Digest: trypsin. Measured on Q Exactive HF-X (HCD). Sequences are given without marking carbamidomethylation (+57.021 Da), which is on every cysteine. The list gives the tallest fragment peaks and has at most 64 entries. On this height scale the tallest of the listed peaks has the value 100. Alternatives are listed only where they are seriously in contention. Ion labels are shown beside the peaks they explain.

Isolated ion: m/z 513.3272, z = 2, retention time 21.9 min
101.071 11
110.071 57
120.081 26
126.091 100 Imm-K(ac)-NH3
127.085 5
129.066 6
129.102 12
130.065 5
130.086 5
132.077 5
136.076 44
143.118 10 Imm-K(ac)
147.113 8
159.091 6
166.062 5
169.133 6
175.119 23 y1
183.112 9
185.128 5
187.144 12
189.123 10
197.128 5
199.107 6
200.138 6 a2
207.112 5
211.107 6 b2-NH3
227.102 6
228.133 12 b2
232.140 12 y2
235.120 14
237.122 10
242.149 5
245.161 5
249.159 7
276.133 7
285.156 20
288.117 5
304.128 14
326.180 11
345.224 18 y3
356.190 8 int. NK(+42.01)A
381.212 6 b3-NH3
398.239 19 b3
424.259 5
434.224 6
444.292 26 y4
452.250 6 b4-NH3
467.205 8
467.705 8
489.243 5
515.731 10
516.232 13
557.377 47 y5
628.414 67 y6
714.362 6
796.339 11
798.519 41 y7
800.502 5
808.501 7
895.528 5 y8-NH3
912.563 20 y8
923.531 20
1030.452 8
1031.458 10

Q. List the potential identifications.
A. INK(+42.01)ALVLGR
Posterior probability: 0.99

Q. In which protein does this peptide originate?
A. Glucose-6-phosphate dehydrogenase assembly protein OpcA (SCO1938, Q9XAB8), residues 13 to 21.

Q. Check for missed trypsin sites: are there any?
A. None.

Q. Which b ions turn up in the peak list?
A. b2 and b3.